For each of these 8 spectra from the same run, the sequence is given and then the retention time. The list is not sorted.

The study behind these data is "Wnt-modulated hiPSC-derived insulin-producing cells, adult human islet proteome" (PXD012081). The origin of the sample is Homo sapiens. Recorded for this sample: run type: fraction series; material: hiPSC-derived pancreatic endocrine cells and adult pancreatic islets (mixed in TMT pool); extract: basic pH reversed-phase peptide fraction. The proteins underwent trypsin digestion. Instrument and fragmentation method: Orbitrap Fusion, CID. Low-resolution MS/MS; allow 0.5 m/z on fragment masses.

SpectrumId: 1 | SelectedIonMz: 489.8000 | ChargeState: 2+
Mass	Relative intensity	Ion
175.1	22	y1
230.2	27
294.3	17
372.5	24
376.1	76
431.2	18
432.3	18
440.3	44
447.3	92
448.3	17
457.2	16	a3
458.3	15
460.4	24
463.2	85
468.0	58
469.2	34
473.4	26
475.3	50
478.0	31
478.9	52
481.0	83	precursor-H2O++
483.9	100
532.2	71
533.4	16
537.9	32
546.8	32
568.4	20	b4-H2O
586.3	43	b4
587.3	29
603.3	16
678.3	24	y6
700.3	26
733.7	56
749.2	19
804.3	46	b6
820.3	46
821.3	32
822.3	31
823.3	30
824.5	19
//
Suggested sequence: (+229.16)-AALTFAR
Estimated confidence: very likely
RT (min): 48.0

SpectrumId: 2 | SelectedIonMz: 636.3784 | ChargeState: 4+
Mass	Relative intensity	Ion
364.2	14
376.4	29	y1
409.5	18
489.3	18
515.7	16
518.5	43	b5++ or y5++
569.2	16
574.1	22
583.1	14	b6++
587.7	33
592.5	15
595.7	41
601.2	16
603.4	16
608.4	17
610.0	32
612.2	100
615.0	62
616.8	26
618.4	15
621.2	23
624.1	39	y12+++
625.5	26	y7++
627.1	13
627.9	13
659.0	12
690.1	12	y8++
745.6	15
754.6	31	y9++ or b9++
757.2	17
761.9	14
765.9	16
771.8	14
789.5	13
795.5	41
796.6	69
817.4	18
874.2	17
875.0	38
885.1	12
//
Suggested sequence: (+229.16)-K(+229.16)SVFDEELTNTSK(+229.16)K(+229.16)
Estimated confidence: near certain
RT (min): 89.3

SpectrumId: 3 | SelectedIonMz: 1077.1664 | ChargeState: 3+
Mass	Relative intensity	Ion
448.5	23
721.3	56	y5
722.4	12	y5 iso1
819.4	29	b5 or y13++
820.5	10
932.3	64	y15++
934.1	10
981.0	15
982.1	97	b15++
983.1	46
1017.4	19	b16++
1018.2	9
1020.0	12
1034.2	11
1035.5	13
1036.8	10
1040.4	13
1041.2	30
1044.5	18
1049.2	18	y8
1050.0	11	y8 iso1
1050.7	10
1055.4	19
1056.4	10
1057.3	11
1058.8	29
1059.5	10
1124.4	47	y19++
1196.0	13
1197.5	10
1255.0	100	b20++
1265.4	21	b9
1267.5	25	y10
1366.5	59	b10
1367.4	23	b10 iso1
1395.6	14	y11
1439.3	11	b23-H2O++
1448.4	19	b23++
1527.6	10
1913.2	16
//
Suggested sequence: (+229.16)-NM(+15.99)NTLYPDATPEELQAM(+15.99)DNVC(+57.02)IIC(+57.02)R
Estimated confidence: near certain
RT (min): 141.8

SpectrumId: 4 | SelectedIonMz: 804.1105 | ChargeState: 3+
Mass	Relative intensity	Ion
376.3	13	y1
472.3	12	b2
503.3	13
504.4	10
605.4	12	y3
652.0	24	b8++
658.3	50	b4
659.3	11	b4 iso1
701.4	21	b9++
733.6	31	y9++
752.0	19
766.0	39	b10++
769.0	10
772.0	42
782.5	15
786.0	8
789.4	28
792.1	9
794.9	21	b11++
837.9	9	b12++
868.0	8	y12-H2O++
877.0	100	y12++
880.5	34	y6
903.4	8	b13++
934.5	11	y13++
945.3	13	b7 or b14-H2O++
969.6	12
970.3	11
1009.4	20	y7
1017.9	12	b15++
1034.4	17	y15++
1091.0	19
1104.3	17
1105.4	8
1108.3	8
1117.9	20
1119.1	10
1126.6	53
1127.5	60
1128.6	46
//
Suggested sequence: (+229.16)-LEADGTEK(+229.16)VEGSMTQK(+229.16)
Estimated confidence: near certain
RT (min): 76.0

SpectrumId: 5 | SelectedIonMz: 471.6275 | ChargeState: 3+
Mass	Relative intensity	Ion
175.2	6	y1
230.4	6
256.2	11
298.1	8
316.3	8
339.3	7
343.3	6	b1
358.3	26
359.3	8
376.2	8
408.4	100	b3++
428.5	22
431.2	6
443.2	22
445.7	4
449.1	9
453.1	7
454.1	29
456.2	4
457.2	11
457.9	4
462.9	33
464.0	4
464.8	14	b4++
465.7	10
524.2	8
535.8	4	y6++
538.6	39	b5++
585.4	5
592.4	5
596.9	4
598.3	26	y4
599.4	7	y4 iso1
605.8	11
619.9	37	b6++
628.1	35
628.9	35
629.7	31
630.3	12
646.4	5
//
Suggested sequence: (+229.16)-LK(+229.16)DLFYR
Estimated confidence: very likely
RT (min): 109.2

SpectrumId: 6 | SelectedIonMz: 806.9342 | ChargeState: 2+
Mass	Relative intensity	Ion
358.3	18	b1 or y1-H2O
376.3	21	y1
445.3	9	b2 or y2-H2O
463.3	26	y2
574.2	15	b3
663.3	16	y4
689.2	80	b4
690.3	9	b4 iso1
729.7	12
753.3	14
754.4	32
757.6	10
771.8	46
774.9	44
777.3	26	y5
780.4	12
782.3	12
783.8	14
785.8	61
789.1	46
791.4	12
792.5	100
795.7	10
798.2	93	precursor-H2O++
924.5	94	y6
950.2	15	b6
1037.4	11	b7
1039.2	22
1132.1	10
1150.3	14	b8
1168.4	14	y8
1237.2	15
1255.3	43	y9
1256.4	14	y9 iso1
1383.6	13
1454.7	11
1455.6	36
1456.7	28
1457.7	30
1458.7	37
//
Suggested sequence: (+229.16)-QSEDFNSLSK(+229.16)
Estimated confidence: near certain
RT (min): 49.5

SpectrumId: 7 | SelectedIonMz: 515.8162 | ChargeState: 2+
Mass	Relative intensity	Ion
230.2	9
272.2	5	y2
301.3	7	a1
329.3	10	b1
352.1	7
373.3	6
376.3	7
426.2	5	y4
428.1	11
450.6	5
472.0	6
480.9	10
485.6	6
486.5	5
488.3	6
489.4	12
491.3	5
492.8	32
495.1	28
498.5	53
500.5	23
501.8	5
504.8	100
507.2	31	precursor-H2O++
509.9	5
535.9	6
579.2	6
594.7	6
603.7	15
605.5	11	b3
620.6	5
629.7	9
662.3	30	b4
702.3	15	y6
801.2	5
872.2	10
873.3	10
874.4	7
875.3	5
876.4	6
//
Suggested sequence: (+229.16)-VYLGPPR
Estimated confidence: near certain
RT (min): 50.5

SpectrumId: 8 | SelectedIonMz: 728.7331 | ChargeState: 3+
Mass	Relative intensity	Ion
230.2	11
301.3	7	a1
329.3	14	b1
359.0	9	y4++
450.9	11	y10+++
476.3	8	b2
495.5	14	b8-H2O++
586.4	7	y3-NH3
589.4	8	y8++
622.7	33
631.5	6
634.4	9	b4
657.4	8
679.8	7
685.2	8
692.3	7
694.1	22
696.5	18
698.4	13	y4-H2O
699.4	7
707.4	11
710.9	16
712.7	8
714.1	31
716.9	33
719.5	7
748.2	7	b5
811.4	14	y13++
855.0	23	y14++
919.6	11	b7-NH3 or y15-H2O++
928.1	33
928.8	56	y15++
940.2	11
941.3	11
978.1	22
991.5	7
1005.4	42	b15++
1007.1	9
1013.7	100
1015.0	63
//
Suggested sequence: (+229.16)-VFSANSTAAC(+57.02)TELAK(+229.16)R
Estimated confidence: near certain
RT (min): 71.6